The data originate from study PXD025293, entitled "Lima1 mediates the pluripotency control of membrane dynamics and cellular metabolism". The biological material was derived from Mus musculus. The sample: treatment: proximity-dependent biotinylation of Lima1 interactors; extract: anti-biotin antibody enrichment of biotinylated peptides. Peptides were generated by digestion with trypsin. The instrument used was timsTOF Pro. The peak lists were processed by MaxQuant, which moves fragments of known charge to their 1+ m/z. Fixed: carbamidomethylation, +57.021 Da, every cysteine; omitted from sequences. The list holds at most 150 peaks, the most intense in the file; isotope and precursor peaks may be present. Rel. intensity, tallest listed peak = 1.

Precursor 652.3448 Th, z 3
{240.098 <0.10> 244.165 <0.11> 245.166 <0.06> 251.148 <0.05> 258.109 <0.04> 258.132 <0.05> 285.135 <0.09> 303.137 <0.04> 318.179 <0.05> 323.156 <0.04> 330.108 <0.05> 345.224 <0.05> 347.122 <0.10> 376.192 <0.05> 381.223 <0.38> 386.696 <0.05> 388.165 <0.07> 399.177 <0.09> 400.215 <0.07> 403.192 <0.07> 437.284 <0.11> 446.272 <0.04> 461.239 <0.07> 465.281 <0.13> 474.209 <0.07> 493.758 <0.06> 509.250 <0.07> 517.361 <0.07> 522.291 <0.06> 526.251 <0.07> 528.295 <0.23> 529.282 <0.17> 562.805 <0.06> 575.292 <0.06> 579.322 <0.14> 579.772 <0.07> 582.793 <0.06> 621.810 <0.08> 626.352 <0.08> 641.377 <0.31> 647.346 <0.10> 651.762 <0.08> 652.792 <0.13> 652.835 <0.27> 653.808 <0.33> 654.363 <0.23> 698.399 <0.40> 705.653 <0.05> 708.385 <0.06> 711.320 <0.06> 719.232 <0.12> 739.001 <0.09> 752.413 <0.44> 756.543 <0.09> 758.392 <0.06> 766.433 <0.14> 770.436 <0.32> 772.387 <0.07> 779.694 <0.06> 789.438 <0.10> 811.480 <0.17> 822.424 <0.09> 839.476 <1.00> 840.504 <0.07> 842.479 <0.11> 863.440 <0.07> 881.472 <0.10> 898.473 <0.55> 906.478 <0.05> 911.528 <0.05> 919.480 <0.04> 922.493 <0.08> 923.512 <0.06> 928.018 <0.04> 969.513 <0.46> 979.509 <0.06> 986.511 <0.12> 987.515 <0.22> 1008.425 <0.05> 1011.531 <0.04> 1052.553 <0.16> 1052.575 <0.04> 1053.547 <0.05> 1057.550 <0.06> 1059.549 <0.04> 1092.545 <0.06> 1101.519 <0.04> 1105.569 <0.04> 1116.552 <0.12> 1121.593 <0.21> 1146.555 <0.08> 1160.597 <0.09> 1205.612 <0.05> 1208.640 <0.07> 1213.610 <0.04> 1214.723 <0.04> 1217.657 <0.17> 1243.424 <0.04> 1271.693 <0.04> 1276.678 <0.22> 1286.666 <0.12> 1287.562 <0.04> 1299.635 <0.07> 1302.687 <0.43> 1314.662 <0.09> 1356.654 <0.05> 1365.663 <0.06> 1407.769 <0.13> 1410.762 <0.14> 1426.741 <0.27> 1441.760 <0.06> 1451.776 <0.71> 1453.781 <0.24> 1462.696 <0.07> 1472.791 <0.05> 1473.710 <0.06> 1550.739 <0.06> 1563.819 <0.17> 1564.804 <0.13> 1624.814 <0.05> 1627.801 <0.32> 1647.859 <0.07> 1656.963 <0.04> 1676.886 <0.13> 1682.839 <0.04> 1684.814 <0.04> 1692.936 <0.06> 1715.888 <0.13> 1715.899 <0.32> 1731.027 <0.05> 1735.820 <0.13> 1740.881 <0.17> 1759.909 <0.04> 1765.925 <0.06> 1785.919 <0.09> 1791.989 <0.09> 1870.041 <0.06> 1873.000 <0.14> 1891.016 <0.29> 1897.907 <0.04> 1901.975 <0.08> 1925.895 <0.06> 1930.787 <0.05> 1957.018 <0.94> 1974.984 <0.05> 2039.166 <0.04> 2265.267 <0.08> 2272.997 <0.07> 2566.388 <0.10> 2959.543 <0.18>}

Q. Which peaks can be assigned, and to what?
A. 244.165: y2 +PK | 381.223: y3 +H | 528.295: y4 +F | 641.377: y5 +L | 898.473: y7 +EQ | 969.513: y8 +A | 1116.552: y9 +M(ox) | 1627.801: y14 | 1740.881: y15 +L | 465.281: b4 | 579.322: b6 +GG | 839.476: b8 +FL | 986.511: b9 +M(ox) | 493.758: b9 2+ | 1057.550: b10 +A | 529.282: b10 2+ | 1314.662: b12 +EQ | 752.413: y6-NH3 | 1052.553: y9-CH4SO | 1426.741: y13-CH4SO | 1473.710: y13-NH3 | 1676.886: y15-CH4SO | 708.385: b7-H2O | 1647.859: b15-CH4SO | 437.284: a4 | 811.480: a8 | 318.179: int GFL | 399.177: int HGGF | 1053.547: y9-CH4SO isotope

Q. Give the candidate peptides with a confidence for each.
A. TILHGGFLM(ox)AEQLFHPK
Confidence in the match: 99%

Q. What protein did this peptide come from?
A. Gem (Nuclear organelle) associated protein 4 (Gemin4, Q6P6L6), residues 13 to 29.

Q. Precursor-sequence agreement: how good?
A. The calculated m/z is 652.3451, so the error is -0.5 ppm.

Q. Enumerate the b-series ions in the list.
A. b4, b6, b8, b9, b10 and b12.

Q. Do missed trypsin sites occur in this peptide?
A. No site was missed.